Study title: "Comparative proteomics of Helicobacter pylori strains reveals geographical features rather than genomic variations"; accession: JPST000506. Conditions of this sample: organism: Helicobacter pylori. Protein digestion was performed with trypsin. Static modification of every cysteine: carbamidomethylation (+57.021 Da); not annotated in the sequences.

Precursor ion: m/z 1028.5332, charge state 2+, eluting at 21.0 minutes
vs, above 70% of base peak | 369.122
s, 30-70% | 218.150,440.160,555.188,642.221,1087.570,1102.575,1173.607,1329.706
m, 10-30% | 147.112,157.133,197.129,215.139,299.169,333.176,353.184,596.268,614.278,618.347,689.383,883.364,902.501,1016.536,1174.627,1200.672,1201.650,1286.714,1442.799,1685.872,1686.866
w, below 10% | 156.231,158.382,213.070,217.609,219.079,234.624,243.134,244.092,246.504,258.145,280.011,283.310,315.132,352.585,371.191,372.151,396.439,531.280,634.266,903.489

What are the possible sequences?
EIQNEIELALIRGDEDAK
Reliability: secure

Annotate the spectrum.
{"147.112": "y1+", "218.150": "y2+", "333.176": "y3+", "634.266": "y6+", "1016.536": "y9+", "1087.570": "y10+", "1200.672": "y11+", "1329.706": "y12+", "1442.799": "y13+", "1685.872": "y15+", "243.134": "b2+", "371.191": "b3+", "614.278": "b5+", "353.184": "b3-H2O+", "596.268": "b5-H2O+", "215.139": "a2+", "372.151": "int(QNE)", "1686.866": "y15+ isotope"}

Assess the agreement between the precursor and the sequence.
The error is +1.7 ppm relative to the theoretical m/z of 1028.5315.

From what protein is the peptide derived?
Acetyl-coenzyme A carboxylase carboxyl transferase subunit alpha (accA, O25283, Helicobacter pylori), residues 13 to 30.